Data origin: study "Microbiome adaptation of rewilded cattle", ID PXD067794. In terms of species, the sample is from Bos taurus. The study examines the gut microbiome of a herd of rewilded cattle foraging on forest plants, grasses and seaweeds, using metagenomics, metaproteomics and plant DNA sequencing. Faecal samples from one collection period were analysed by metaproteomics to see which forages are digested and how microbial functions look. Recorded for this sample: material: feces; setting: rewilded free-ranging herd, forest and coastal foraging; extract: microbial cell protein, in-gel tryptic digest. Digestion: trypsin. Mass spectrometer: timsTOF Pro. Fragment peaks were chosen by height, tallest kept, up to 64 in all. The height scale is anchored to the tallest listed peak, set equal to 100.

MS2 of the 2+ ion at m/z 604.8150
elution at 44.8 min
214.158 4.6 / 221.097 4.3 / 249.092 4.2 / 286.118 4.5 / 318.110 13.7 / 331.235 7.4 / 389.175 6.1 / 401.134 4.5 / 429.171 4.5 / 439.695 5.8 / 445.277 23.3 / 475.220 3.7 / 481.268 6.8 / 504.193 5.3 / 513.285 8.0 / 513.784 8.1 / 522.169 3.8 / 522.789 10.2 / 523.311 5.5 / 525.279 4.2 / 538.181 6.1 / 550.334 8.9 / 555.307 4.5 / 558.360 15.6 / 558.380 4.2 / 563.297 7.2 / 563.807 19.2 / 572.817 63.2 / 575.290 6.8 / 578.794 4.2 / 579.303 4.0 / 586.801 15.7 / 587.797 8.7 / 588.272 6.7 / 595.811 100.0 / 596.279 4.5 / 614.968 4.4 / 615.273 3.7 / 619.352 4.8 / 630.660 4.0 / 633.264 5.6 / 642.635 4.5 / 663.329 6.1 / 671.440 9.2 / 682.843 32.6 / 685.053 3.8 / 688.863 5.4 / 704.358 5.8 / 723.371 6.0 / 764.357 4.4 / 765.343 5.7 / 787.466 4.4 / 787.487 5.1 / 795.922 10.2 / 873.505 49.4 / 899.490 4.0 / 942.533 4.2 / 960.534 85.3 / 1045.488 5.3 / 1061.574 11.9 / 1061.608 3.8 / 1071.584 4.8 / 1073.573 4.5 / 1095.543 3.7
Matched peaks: 331.235 [y3], 445.277 [y4], 558.360 [y5], 671.440 [y6], 873.505 [y8], 960.534 [y9], 1061.574 [y10], 249.092 [b2], 538.181 [b5], 764.357 [b7], 942.533 [y9-H2O], 522.789 [y10-NH3²⁺], 318.110 [b3-H2O], 633.264 [b6-H2O], 1045.488 [b10-NH3], 221.097 [a2], 572.817 [p-CH4SO²⁺], 595.811 [p-H2O²⁺]
Best match: M[Oxidation]TSSDLLNALK
Reliability: firm, 99%
Molecular formula: C50H89N13O19S; Monoisotopic mass: 1207.6118 Da; Bonds covered: 7 of 10; Source protein: UDP-glucuronosyltransferase (LOC781988, A6QPD5); Position in protein: 420-430; Species: Bos taurus; Observed mass: 1207.615 Da